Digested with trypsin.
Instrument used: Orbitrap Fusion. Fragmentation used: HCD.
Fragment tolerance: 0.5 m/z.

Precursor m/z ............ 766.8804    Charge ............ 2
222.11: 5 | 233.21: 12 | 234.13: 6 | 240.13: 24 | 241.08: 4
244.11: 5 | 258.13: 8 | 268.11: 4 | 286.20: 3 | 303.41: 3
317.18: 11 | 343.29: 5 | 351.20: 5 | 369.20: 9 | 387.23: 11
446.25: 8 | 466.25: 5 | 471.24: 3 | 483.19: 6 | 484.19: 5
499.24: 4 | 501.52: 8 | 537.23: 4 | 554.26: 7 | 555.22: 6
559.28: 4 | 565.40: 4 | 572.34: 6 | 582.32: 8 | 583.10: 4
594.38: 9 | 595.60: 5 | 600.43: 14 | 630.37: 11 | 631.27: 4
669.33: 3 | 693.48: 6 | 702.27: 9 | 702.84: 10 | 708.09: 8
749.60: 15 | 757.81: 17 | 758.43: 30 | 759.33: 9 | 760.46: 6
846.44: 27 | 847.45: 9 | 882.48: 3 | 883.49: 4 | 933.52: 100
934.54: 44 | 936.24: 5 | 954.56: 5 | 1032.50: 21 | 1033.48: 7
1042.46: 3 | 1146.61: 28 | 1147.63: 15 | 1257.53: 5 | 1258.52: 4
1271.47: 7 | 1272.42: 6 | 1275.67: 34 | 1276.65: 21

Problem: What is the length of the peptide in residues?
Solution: 14 residues in total.

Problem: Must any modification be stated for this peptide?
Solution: None.

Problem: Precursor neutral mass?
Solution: 1531.746 Da [(m/z − 1.00728) × 2].

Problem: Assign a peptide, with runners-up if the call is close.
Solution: EKENVSSEALEAAR [99%]

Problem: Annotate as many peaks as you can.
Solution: 933.52 is y_9 | 934.54 is y_9 M+1 | 1275.67 is y_12 | 1146.61 is y_11 | 846.44 is y_8 | 240.13 is b_2-H2O | 1032.50 is y_10 | 1276.65 is y_12 M+1 | 757.81 is parent-H2O(2+) | 1147.63 is y_11 M+1 | 600.43 is b_5 | 387.23 is b_3 | 630.37 is y_6 | 317.18 is y_3 | 702.84 is y_13(2+) | 369.20 is b_3-H2O | 847.45 is y_8 M+1 | 446.25 is y_4 | 582.32 is b_5-H2O | 258.13 is b_2 | 1033.48 is y_10 M+1 | 483.19 is b_4-H2O | 572.34 is a_5 | 1257.53 is y_12-H2O | 631.27 is y_6 M+1 | 559.28 is y_5 | 669.33 is b_6-H2O

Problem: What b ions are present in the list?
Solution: b2, b3 and b5.